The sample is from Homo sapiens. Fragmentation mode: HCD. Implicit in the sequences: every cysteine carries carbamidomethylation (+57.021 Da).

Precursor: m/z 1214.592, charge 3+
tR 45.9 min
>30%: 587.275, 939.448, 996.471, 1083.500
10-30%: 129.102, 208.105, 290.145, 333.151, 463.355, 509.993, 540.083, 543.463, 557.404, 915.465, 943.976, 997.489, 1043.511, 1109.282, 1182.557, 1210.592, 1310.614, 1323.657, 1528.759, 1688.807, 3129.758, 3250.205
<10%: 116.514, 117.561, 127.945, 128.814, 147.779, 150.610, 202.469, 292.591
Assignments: 290.145 -> y2, 587.275 -> y5, 915.465 -> b16^2, 939.448 -> y9, 943.976 -> b17^2, 996.471 -> y10, 1083.500 -> y11
Peptide call: PLKNQDEINKNVMSAFGLTDDQVSGPPSAPAEDR via the M+1 peak
Chance of being right: 0.90
Modifications: none | Monoisotopic mass: 3639.7475 Da | Share of listed intensity explained: 47% | Bond coverage: 7 of 33 | Observed mass: 3640.754 Da (M+1 peak) | Order not fixed by the main ion series: P1-F16, L18-V23, P26-A29, P30-E32, D33-R34